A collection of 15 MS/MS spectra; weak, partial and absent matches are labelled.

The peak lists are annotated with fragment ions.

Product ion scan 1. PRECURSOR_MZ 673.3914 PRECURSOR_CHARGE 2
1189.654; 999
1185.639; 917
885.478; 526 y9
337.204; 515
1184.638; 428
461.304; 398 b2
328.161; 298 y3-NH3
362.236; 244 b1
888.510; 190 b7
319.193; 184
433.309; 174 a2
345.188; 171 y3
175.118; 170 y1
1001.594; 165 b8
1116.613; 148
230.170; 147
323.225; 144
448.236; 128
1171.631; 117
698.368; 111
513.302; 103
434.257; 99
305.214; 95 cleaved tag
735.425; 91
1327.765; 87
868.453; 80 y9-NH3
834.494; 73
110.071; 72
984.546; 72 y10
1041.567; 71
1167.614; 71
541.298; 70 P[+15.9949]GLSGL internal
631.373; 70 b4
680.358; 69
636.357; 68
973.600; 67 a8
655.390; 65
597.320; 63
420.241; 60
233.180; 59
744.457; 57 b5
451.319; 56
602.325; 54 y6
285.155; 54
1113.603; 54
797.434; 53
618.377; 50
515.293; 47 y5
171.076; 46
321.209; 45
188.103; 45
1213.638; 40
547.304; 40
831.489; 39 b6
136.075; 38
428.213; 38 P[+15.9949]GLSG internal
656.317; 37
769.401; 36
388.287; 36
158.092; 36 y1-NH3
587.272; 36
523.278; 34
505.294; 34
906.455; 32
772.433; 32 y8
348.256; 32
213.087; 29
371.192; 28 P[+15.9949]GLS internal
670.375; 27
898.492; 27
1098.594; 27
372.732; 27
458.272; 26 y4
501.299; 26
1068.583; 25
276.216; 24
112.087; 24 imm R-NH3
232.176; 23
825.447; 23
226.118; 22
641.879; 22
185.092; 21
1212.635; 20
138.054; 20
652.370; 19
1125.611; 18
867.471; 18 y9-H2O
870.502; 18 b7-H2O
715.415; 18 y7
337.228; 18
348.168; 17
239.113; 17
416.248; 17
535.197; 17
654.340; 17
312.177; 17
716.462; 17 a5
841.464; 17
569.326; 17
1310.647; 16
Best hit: [+304.2071]-GVP[+15.9949]GLSGLP[+15.9949]GR (confidence 75%)
Precursor neutral mass: 1344.768 Da

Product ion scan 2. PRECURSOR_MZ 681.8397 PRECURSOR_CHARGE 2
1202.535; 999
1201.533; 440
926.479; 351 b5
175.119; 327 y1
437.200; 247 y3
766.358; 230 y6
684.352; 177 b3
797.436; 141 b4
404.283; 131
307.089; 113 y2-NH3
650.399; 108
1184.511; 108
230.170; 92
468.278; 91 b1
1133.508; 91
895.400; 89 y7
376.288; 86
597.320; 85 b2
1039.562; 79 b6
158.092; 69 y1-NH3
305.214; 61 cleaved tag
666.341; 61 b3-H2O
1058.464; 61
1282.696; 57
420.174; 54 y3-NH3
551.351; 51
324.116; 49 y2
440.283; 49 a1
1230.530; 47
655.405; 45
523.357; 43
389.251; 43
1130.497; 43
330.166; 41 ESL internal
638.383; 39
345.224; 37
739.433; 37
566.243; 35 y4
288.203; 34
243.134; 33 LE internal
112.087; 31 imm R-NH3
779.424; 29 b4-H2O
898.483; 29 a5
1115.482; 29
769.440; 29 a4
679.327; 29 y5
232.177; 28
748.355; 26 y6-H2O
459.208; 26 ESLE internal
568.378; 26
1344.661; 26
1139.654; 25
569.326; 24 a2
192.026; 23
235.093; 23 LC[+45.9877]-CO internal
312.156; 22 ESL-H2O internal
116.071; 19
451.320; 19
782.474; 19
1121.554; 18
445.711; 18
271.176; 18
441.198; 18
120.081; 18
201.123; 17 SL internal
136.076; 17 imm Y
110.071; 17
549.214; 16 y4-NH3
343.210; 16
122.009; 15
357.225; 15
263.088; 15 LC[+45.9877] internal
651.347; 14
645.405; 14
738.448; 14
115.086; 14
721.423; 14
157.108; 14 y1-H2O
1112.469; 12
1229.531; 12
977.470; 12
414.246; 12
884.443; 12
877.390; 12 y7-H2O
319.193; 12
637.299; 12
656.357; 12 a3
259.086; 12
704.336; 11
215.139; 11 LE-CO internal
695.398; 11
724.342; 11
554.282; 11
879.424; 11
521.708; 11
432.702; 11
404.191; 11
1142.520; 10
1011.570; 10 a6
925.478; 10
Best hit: [+304.2071]-YESLELC[+45.9877]R (confidence 90%)
Precursor neutral mass: 1361.665 Da

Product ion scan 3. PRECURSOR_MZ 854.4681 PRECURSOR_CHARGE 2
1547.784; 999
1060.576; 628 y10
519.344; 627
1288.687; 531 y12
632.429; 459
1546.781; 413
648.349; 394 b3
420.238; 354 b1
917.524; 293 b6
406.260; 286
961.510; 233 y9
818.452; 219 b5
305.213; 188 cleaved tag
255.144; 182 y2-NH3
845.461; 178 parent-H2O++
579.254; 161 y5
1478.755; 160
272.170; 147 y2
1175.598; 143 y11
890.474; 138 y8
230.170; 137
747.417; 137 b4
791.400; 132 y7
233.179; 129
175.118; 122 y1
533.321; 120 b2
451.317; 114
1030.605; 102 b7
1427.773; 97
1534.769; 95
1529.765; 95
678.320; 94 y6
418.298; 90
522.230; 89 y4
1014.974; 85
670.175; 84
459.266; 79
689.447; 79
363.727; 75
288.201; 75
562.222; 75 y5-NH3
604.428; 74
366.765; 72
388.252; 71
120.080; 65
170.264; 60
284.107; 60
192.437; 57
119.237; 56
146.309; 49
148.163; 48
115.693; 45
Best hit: [+304.2071]-DLDVAVLVGSM[+31.9898]PR (confidence 85%)
Theoretical neutral mass: 1706.9198 Da
From protein: Malate dehydrogenase, cytoplasmic (Mdh1, P14152)
Residues: 80-92
Precursor neutral mass: 1706.922 Da

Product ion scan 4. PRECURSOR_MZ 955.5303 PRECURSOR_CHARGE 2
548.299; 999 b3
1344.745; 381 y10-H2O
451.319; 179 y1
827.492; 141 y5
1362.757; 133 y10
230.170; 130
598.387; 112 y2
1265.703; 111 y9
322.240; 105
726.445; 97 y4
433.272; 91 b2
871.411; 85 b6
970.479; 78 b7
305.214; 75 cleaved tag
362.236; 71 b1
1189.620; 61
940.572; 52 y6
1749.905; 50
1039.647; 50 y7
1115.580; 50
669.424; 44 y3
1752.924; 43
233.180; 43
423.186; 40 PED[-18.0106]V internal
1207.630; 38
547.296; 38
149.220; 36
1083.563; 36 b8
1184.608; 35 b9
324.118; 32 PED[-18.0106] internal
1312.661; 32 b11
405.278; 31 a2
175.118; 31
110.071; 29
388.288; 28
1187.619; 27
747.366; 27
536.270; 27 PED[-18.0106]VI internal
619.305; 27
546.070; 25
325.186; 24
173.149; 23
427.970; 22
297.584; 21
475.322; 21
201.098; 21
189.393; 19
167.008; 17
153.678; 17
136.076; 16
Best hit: [+304.2071]-GADPED[-18.0106]VITGAFK[+304.2071] (confidence 55%); or [+304.2071]-GADPE[-18.0106]DVITGAFK[+304.2071] (confidence 35%)
Same sequence; the site is what is uncertain.
Precursor neutral mass: 1909.046 Da

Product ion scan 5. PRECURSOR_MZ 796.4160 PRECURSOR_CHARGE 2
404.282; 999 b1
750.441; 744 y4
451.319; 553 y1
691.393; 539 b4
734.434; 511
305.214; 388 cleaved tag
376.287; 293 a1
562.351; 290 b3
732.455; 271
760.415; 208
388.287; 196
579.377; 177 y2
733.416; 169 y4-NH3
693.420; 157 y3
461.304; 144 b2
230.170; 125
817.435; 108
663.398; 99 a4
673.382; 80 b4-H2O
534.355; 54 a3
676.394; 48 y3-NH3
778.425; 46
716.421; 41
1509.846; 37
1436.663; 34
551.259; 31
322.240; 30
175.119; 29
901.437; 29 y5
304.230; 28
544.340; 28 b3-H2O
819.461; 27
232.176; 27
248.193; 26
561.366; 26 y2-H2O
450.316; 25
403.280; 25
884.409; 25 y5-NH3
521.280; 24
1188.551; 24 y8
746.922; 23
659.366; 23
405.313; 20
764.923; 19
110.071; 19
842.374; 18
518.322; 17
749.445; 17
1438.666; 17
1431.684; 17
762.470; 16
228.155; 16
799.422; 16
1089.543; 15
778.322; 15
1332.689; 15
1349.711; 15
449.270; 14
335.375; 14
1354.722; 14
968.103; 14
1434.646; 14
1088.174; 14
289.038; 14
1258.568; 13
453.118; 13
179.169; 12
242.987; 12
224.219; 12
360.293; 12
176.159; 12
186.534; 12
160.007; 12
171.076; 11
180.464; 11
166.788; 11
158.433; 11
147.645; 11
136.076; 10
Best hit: [+304.2071]-VGTEC[+47.9847]GNQK[+304.2071] (confidence 40%)
Precursor neutral mass: 1590.817 Da

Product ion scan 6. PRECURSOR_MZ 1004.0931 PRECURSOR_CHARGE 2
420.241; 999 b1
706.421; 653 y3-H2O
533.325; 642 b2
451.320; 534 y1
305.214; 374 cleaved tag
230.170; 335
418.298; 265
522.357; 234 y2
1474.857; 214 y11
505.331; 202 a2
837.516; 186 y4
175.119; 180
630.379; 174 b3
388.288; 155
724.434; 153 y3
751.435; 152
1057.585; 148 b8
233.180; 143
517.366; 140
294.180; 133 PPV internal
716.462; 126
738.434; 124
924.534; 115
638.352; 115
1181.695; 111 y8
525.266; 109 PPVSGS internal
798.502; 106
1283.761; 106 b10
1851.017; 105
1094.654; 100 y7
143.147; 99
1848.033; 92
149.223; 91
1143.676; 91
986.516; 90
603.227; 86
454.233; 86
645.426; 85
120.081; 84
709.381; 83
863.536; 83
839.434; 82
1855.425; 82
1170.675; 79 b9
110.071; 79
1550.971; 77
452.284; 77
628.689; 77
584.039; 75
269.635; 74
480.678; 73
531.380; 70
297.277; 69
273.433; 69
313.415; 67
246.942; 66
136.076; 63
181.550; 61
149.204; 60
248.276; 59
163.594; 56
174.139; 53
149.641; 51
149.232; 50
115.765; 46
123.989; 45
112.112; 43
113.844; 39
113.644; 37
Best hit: [+304.2071]-DLPPVSGSIIW[+15.9949]AK[+304.2071] (confidence 90%)
Theoretical neutral mass: 2006.1698 Da
From protein: Cytoplasmic dynein 1 heavy chain 1 (Dync1h1, Q9JHU4)
Residues: 638-650
Precursor neutral mass: 2006.172 Da

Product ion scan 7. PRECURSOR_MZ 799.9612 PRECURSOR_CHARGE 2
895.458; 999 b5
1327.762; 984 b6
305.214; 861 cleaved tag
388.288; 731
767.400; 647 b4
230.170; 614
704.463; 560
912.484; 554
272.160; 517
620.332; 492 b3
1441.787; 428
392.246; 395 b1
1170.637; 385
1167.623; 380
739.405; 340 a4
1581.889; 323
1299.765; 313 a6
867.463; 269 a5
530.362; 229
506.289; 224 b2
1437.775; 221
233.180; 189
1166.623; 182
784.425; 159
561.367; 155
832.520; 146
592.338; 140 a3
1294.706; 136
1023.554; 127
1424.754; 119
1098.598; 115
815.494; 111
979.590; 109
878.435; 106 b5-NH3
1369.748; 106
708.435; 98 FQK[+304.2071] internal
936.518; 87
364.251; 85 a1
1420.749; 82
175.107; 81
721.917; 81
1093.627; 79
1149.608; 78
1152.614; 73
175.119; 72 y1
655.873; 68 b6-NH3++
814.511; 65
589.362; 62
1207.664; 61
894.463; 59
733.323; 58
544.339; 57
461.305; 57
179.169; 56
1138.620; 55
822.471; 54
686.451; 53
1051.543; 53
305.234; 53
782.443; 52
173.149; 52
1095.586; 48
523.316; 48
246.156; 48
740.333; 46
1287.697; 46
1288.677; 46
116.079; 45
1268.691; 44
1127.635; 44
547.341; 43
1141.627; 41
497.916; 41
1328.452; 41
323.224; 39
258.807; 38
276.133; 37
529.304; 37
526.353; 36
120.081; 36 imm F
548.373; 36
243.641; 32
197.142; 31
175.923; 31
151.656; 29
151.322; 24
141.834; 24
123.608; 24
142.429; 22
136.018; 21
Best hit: [+304.2071]-SNNFQK[+304.2071]PR (confidence 90%)
Theoretical neutral mass: 1597.9186 Da
Precursor neutral mass: 1597.908 Da

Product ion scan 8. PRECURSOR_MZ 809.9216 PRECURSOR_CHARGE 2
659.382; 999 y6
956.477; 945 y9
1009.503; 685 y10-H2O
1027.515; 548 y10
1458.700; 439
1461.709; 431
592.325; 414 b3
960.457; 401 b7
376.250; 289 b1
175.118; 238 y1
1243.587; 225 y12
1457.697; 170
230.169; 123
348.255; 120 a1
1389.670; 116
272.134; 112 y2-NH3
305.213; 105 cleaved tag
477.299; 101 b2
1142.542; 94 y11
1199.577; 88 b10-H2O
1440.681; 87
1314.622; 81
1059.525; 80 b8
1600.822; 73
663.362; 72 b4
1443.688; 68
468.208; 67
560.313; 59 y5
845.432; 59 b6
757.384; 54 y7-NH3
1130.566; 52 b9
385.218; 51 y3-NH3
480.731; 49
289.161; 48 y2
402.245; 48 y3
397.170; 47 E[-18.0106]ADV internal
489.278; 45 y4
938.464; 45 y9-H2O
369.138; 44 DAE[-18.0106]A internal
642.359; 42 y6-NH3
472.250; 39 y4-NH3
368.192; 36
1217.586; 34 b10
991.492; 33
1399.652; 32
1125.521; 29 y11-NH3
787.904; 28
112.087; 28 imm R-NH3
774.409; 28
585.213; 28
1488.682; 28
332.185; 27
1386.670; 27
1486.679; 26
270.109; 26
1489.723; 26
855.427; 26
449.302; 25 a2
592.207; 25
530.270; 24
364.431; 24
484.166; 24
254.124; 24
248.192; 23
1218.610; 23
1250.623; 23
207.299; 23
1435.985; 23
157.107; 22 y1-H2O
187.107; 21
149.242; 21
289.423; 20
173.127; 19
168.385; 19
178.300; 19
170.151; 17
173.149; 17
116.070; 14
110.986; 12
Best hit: [+304.2071]-ATDAE[-18.0106]ADVASLNR (confidence 80%)
Precursor neutral mass: 1617.829 Da

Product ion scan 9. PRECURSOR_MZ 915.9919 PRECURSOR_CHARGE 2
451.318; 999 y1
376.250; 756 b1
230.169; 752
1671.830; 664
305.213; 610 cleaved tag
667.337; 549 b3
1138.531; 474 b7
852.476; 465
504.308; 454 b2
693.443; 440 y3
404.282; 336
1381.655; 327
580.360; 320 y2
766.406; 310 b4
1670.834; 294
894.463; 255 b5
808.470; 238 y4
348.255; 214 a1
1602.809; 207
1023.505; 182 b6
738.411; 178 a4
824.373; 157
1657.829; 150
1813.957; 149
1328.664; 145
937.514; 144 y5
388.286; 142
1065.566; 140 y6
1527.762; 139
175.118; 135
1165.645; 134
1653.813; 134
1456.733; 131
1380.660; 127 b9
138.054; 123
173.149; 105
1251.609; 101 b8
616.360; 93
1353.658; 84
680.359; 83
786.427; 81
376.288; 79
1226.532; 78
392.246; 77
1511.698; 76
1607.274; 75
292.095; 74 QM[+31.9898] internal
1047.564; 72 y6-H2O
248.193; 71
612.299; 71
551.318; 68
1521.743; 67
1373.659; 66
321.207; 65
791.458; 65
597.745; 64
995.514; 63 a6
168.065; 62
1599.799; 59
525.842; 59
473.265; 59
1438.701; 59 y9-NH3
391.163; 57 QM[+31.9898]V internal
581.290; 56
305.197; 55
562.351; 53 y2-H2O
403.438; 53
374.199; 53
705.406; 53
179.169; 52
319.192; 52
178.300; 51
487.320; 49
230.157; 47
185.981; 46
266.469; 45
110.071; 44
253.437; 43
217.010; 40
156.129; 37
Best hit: [+304.2071]-AQM[+31.9898]VQEDLEK[+304.2071] (confidence 90%)
Theoretical neutral mass: 1829.9690 Da
From protein: Moesin (Msn, P26041)
Residues: 449-458
Precursor neutral mass: 1829.969 Da

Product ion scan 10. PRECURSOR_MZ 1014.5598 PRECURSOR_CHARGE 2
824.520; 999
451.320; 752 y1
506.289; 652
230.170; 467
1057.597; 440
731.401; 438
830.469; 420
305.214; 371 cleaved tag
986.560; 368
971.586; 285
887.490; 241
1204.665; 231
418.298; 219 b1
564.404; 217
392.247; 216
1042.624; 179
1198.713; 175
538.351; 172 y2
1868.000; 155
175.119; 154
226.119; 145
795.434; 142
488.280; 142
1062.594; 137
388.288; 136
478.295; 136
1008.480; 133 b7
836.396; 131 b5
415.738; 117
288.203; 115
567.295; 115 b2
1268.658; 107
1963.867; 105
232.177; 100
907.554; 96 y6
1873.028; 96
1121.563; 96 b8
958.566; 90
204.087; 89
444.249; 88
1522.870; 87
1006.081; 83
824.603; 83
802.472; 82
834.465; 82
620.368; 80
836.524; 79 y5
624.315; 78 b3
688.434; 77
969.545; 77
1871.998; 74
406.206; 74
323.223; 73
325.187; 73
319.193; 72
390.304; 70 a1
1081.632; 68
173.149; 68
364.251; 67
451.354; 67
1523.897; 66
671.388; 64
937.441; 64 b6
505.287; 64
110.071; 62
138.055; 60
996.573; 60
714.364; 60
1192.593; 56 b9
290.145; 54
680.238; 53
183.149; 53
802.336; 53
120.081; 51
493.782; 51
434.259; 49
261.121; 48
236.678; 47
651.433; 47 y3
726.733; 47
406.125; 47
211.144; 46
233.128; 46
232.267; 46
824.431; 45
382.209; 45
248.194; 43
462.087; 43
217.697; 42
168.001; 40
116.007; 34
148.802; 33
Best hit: [+304.2071]-IC[+45.9877]GPDTALAGQISK[+304.2071] (confidence 90%)
Precursor neutral mass: 2027.105 Da

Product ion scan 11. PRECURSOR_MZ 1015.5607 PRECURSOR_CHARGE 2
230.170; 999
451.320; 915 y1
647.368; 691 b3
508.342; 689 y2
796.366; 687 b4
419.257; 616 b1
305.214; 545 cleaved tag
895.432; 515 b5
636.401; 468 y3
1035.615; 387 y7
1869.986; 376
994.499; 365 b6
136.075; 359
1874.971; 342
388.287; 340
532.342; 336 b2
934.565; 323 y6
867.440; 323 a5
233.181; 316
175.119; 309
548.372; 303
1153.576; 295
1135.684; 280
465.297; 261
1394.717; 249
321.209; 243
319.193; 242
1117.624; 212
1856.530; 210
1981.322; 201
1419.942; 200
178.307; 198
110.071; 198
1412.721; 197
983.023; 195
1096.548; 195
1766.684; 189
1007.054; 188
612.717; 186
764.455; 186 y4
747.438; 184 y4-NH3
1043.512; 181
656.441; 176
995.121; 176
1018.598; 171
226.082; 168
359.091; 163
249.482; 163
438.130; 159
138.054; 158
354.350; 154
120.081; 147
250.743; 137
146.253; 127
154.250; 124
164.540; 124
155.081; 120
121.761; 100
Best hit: [+304.2071]-NLDC[+45.9877]VVTGLQQGK[+304.2071] isolated at M+1 (confidence 90%)
From protein: Titin (Ttn, A2ASS6)
Residues: 19253-19265
Precursor neutral mass: 2029.107 Da (M+1 peak)

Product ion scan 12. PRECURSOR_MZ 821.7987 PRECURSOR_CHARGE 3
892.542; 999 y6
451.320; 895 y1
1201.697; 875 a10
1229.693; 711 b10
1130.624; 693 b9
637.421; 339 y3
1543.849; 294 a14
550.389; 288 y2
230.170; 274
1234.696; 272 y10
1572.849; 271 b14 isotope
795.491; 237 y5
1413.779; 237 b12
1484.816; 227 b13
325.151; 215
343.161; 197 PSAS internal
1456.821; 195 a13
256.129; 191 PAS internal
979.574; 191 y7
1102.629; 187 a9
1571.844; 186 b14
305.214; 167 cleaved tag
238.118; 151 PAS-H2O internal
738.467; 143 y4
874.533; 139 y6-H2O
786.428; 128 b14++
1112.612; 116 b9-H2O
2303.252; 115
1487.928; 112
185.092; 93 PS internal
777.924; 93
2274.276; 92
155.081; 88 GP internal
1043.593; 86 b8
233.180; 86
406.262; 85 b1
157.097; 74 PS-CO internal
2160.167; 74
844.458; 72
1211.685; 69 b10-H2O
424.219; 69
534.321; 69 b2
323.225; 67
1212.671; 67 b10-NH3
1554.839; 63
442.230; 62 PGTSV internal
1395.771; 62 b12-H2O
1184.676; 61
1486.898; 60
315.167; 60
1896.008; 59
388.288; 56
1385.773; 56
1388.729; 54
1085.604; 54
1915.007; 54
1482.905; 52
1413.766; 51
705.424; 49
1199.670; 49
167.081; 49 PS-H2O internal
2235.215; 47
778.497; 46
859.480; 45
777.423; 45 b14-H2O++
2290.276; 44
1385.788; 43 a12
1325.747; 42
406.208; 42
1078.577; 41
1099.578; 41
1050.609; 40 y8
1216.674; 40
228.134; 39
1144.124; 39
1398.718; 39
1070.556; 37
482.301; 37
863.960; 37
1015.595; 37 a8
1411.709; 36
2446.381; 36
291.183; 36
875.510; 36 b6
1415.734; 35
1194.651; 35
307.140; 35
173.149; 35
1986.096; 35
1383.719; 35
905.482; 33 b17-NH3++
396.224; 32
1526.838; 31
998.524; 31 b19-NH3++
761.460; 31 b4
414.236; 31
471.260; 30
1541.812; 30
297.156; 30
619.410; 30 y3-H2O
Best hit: [+304.2071]-TQGR[+14.0157]GGPASVPSASPGTSVK[+304.2071] (confidence 85%)
Theoretical neutral mass: 2462.3738 Da
From protein: Cytoplasmic dynein 1 light intermediate chain 2 (Dync1li2, Q6PDL0)
Residues: 394-413
Precursor neutral mass: 2462.374 Da

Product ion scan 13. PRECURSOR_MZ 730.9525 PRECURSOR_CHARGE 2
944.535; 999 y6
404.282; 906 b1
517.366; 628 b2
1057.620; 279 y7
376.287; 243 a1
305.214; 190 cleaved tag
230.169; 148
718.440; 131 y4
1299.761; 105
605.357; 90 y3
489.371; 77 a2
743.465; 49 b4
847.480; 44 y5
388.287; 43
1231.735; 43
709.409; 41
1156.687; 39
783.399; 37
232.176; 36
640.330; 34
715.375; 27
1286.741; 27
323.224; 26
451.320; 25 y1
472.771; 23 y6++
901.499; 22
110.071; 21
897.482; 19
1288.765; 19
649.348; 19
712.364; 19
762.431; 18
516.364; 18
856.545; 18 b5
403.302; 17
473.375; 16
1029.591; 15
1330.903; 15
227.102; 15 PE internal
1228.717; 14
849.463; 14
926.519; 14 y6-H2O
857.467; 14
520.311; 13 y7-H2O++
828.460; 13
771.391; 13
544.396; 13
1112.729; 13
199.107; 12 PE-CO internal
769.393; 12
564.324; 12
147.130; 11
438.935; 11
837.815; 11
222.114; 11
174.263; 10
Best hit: [+304.2071]-VIPELN[-17.0265]GK[+304.2071] (confidence 75%)
Precursor neutral mass: 1459.890 Da

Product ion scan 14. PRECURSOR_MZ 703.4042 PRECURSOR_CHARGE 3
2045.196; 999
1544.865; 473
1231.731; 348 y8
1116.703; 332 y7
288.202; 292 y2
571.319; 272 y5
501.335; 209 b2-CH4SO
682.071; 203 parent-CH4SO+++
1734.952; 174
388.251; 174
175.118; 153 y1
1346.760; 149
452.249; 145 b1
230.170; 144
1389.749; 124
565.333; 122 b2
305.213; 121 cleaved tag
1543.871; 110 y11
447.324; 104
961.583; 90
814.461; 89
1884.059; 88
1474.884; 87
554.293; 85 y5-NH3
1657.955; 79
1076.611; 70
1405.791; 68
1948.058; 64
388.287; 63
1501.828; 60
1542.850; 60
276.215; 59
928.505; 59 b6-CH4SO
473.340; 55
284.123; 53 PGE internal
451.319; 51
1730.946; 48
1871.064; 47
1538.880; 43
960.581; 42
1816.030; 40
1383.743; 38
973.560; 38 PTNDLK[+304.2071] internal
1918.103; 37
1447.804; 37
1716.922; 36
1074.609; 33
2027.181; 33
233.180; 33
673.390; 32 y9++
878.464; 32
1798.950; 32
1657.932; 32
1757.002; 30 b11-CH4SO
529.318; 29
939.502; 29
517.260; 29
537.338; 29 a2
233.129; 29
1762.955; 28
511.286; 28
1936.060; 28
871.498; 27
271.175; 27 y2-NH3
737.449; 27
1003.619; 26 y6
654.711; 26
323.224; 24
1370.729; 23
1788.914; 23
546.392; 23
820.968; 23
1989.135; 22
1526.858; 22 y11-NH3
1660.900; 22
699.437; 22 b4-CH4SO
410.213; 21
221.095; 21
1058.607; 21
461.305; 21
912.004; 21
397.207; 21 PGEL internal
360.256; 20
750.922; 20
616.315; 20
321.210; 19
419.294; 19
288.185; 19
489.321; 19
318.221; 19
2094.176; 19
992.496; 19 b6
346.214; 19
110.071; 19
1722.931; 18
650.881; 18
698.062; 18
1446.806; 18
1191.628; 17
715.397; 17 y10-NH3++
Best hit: [+304.2071]-M[+15.9949]IPTNDLK[+304.2071]PGELR (confidence 99%)
Theoretical neutral mass: 2107.1957 Da
Precursor neutral mass: 2107.191 Da
Termini: one end was not made by the enzyme

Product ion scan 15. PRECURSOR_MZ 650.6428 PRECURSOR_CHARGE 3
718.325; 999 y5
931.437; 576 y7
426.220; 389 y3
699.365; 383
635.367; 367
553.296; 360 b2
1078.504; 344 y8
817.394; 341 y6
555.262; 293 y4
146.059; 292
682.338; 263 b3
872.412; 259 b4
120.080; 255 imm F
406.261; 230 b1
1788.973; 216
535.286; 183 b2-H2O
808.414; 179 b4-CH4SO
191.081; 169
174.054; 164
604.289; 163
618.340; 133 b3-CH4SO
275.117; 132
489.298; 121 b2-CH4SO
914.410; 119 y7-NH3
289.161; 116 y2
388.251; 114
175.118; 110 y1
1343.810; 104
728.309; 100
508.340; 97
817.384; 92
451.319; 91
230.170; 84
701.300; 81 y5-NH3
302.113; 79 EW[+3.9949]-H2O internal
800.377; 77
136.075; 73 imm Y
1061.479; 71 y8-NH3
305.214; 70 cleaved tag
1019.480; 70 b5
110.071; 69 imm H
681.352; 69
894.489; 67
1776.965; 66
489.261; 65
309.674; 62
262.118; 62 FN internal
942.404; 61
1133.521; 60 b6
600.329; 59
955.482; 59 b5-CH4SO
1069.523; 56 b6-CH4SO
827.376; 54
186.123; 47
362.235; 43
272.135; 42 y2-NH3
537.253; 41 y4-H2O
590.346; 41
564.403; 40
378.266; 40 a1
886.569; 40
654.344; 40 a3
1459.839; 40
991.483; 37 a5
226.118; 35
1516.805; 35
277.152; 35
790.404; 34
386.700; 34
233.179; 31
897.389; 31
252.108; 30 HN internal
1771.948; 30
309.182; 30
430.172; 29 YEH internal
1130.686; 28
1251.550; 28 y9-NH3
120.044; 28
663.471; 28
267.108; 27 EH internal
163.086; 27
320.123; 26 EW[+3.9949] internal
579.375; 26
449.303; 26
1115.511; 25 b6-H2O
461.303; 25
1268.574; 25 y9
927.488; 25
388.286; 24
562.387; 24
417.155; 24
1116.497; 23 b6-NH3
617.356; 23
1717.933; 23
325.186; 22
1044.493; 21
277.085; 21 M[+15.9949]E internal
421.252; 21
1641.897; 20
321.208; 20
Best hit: [+304.2071]-TM[+15.9949]EW[+3.9949]FNVYEHNR (confidence 90%)
Theoretical neutral mass: 1948.9062 Da
From protein: Myosin-binding protein C, fast-type (Mybpc2, Q5XKE0)
Residues: 971-982
Precursor neutral mass: 1948.907 Da

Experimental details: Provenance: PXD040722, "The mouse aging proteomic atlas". Sample origin: Mus musculus. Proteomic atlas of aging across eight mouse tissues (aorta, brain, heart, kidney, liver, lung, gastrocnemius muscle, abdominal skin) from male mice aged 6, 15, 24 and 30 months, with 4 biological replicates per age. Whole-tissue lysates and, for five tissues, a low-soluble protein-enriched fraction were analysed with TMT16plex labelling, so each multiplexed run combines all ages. enzyme=trypsin. Run on Orbitrap Fusion Lumos.